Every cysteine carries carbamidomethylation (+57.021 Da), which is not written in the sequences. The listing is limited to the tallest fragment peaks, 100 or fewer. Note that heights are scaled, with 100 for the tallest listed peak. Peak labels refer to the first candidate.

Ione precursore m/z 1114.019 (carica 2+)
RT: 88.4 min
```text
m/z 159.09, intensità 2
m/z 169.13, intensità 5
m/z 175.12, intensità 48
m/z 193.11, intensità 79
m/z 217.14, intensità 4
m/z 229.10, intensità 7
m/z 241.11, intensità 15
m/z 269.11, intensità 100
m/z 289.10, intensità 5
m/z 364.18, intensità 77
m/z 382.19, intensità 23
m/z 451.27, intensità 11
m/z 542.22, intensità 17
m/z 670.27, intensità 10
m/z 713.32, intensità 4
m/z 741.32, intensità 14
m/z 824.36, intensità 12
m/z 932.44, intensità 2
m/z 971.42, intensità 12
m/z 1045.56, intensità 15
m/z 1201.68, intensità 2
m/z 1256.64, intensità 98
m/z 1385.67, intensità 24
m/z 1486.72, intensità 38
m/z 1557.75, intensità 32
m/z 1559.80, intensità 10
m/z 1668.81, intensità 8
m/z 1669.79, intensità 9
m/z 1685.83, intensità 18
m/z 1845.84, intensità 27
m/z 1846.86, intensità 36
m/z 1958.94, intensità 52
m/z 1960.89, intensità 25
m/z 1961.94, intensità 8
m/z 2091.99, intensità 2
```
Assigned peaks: y(1) +R = 175.12, y(3) +YI = 451.27, y(10) = 1256.64, y(11) +E = 1385.67, y(12) +T = 1486.72, y(13) +A = 1557.75, y(14) +Q = 1685.83, y(15) +C = 1845.84, y(16) +L = 1958.94, b(2) +HM = 269.11, b(3) +L = 382.19, b(4) +C = 542.22, b(5) +Q = 670.27, b(6) +A = 741.32, b(8) +TE = 971.42, b(14)++ = 824.36, y(14)-NH3 = 1668.81, b(3)-H2O = 364.18, a(2) = 241.11, a(6) = 713.32, PM internal = 229.10, CQ internal = 289.10, y(15) isotope = 1846.86
Candidate peptides:
* HMLCQATEPMSTFLEYIR	0.99
Mods: only the fixed ones; Calculated monoisotopic mass: 2226.0272 Da; Intensity explained: 81%; Neutral mass: 2226.023 Da

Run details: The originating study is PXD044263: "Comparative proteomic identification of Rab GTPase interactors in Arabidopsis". Organism(s): Arabidopsis thaliana. Sample conditions: strain: Col-0; material: roots; treatment: naphthyl acetic acid; dose: 5 µM; time: 3 days after treatment (17 days growth); medium: 0.3x Murashige and Skoog, 1% sucrose, liquid; extract: anti-GFP co-immunoprecipitation of crosslinked microsomes. Digestion enzyme: trypsin. The instrument was Q Exactive.